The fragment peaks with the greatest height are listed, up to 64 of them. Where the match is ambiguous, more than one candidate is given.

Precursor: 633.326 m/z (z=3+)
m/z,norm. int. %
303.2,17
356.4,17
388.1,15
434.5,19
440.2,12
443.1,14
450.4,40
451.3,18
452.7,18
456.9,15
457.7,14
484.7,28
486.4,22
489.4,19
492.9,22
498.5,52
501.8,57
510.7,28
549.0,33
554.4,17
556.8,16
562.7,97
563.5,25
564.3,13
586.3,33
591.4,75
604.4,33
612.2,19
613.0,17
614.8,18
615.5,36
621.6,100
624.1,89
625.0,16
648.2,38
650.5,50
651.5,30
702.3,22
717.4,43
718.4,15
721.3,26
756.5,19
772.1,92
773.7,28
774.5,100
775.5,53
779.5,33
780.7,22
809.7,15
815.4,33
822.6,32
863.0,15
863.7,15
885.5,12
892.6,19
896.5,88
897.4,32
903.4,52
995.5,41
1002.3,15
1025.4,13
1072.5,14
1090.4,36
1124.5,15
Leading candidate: IGDFGLATKVEYDGERK - 0.65; something unlisted - 0.35
Measured neutral mass: 1896.956 Da
Labelled peaks:
ion	m/z
y9++	562.7
y7	896.5
b10++	501.8
b9	903.4
y8++	498.5
y8	995.5
b12++ or y11++	648.2
y5	604.4
y7 isotope	897.4
b10-H2O++	492.9
y4	489.4
b9++	452.7
y2	303.2

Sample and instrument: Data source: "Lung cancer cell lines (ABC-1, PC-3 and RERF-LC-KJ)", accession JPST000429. Organism of origin: Homo sapiens. Sample conditions: strain: RERF-LC-KJ; material: cells; health: lung adenocarcinoma. Proteins were digested with trypsin. Acquisition details: instrument LTQ Orbitrap, fragmentation CID. The fragment scans are low resolution (about ±0.5 m/z).